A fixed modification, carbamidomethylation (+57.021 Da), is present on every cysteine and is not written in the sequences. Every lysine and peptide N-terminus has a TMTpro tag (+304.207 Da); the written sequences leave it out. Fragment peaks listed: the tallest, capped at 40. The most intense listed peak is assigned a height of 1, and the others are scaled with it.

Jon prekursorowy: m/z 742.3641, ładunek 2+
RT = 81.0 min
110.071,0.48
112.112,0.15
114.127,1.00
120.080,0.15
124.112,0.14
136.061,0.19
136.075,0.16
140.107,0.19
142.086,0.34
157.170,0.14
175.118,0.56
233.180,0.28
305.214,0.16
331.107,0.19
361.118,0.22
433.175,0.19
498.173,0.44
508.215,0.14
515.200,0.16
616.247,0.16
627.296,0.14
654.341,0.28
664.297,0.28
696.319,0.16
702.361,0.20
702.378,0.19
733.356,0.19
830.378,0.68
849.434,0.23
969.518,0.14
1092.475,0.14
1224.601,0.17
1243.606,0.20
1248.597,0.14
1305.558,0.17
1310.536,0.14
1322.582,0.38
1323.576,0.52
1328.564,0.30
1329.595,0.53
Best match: SFDLTTPY[Phospho]R
How sure: confident
Precursor mass error: +3.8 ppm; Share of listed intensity explained: 30%; Bonds covered: 5 of 8; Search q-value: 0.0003; Protein's organism: Homo sapiens; Observed mass: 1482.714 Da; Order not fixed by the main ion series: F2-D3, L4-T5, P7-Y8
Explained peaks: y(1) = 175.118, y(3) = 515.200, y(4) = 616.247, y(6) = 830.378, y(8) = 1092.475, b(3) = 654.341, b(6) = 969.518, y(3)-NH3 = 498.173, precursor-H2O++ = 733.356, F immonium = 120.080, Y immonium = 136.075, tag ion = 305.214

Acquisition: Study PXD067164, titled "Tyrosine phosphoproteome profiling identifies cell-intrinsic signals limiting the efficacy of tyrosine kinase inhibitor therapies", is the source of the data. This one is from Homo sapiens. The sample: material: cultured cancer cells; medium: RPMI-1640 with 10% FBS; extract: phosphotyrosine peptide immunoprecipitation then Fe-NTA enrichment. Proteolysis was carried out with trypsin. Instrument = Orbitrap Exploris 480; fragmentation = HCD.